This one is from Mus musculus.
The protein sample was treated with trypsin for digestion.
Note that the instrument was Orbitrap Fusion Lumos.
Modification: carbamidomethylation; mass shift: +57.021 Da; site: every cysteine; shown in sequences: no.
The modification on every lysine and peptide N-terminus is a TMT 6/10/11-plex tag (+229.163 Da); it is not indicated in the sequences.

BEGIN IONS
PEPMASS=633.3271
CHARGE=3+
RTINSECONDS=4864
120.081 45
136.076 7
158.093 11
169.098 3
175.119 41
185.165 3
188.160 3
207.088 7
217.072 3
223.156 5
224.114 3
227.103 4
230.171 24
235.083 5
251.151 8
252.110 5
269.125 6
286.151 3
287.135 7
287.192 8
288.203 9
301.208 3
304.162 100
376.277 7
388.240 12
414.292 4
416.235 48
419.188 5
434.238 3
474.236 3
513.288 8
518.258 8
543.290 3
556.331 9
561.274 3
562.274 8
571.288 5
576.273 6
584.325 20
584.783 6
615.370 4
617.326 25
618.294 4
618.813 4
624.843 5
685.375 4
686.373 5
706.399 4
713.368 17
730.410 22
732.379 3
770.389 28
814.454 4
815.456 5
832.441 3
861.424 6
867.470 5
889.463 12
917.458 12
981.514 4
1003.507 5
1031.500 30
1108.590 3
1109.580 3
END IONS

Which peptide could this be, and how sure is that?
GEPAEGFNHLVVDER (0.99)

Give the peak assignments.
120.081 → immonium F
158.093 → y1-17
169.098 → PA internal
175.119 → y1
223.156 → HL-28 internal
224.114 → NH-28 internal
227.103 → EP internal
230.171 → whole tag
251.151 → HL internal
252.110 → NH internal
286.151 → y2-18
287.135 → y2-17
287.192 → b1
304.162 → y2
388.240 → a2
416.235 → b2
419.188 → y3
434.238 → y7(2+)
513.288 → b3
518.258 → y4
556.331 → a4
576.273 → b9-17(2+)
584.325 → b4
584.783 → b9(2+)
617.326 → y5
685.375 → a5
713.368 → b5
730.410 → y6
770.389 → b6
867.470 → y7
889.463 → a7
917.458 → b7
981.514 → y8
1003.507 → a8
1031.500 → b8

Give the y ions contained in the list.
y1, y2, y3, y4, y5, y6, y7 and y8.

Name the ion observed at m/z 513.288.
What appears at m/z 513.288 is b3, namely the first 3 residues (GEP), charge 1+.

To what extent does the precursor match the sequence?
The calculated m/z equals 633.3250; accordingly, the error equals +3.3 ppm.

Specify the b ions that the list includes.
b1, b2, b3, b4, b5, b6, b7, b8 and b9.